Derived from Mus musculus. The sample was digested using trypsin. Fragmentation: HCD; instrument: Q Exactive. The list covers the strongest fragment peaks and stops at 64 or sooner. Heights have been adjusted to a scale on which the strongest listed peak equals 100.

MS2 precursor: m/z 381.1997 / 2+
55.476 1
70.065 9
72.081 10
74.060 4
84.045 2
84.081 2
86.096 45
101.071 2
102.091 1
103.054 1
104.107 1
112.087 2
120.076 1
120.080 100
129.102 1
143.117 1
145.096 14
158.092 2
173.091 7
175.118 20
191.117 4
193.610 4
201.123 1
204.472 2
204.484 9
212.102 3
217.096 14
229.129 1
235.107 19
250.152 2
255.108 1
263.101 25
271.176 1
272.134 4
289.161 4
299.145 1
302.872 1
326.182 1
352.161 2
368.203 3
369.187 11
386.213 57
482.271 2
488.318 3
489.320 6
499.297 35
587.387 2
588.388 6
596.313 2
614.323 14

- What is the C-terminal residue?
  Arginine, R.

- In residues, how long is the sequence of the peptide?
  Number of residues: 7.

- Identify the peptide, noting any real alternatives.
  DFLPGGR 90%

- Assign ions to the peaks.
  70.065 (imm(P)); 86.096 (imm(L/I)); 112.087 (imm(R-NH3)); 120.080 (imm(F)); 158.092 (y1-NH3); 175.118 (y1); 193.610 (y4++); 212.102 (PGG internal); 235.107 (a2); 250.152 (y5++); 263.101 (b2); 272.134 (y3-NH3); 289.161 (y3); 368.203 (y4-H2O); 369.187 (y4-NH3); 386.213 (y4); 482.271 (y5-NH3); 499.297 (y5)

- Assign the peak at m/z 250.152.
  The peak at m/z 250.152 is assigned to y5++, which represents the last 5 residues (LPGGR), charge 2+.